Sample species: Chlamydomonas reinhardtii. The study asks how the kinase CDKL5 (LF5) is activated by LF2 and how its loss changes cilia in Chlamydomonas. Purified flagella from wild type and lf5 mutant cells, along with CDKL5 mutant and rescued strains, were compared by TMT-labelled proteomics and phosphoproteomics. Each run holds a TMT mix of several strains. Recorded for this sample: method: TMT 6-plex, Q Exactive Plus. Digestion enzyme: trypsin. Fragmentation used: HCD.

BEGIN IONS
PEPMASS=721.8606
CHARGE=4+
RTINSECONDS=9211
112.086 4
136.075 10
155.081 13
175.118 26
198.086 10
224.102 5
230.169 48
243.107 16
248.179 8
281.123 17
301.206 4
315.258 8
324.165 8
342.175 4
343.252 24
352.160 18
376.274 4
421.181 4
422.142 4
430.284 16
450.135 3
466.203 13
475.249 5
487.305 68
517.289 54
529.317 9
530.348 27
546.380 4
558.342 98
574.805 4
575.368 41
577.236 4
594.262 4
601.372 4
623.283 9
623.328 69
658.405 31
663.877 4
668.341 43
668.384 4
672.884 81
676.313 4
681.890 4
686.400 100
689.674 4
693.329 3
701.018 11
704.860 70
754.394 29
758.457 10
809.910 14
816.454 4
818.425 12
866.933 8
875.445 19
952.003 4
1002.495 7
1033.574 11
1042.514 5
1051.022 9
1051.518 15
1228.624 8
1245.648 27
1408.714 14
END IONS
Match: (tmt)-ISGAQPGS(ph)GANQVYPDK(tmt)QNMQR
Match probability: 0.99
PTMs: a TMT 6/10/11-plex tag on the N-terminus, phosphorylation on S8 and a TMT 6/10/11-plex tag on K17
Elemental formula: C113[13C]8H197N34[15N]2O41PS
Error: +1.0 ppm
Intensity explained: 72%
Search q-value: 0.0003
Protein: Uncharacterized protein (CHLRE_06g263200v5, A0A2K3DMU7)
Order not shown by the fragments: P6-A10, Q18-Q21
Ions assigned: {"R-NH3 immonium": 112.086, "Y immonium": 136.075, "int(PG)": 155.081, "y1": 175.118, "tag ion": 230.169, "int(NQ)": 243.107, "a1": 315.258, "int(NQV)": 342.175, "b1": 343.252, "b2": 430.284, "int(QPGS(ph))": 450.135, "b3": 487.305, "y6++": 517.289, "a4": 530.348, "b4": 558.342, "y7++": 574.805, "y8++": 623.328, "a5": 658.405, "b5-H2O": 668.384, "y5": 676.313, "b5": 686.400, "y9++": 704.860, "y10++": 754.394, "y11-NH3++": 809.910, "y11++": 818.425, "y12-NH3++": 866.933, "y12++": 875.445, "y16-H3PO4++": 1002.495, "y6": 1033.574, "y17-H3PO4++": 1051.022, "y17-H3PO4++ M+1": 1051.518, "y8-NH3": 1228.624, "y8": 1245.648, "y9": 1408.714}